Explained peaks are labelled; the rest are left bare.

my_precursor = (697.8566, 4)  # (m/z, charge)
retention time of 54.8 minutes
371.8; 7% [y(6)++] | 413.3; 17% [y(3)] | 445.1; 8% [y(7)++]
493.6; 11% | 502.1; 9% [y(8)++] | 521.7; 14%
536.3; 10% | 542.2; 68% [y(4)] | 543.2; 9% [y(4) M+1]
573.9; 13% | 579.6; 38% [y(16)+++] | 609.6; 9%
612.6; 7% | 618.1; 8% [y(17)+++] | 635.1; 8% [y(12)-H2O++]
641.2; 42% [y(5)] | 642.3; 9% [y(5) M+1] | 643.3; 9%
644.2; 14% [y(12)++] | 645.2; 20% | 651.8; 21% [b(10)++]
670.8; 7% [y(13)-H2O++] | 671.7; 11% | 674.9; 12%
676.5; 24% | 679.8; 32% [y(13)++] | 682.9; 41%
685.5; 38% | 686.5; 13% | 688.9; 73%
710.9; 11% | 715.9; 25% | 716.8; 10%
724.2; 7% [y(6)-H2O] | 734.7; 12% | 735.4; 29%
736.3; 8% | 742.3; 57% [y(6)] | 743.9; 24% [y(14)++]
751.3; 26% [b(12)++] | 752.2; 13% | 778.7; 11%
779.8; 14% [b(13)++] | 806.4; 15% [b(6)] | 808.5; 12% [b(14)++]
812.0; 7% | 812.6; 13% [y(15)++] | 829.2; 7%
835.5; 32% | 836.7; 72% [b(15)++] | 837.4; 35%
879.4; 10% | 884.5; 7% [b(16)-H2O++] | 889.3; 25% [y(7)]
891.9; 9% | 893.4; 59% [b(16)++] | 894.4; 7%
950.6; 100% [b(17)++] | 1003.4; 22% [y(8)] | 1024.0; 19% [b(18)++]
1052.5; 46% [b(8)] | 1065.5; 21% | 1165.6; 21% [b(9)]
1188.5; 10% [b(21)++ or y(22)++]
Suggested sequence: [TMT6plex]-LAGATYMDIHQAGGGINFTVEHTR, near certain
Bonds covered: 16 of 23; From protein: Probable imidazolonepropionase (Amdhd1, Q9DBA8); Location: 104-127; Precursor neutral mass: 2787.397 Da; Residues whose order the peaks leave open: L1-Y6, H22-R24

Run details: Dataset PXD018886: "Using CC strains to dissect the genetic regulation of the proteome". The sample was obtained from Mus musculus. The sample: material: liver; strain: Collaborative Cross inbred strains (mixed); mixed: 10 Collaborative Cross mice of both sexes plus pooled reference channel. Protease for the digest: trypsin. Fragmentation was carried out by CID, with Orbitrap Fusion Lumos as the instrument. Low-resolution MS/MS; allow 0.5 m/z on fragment masses.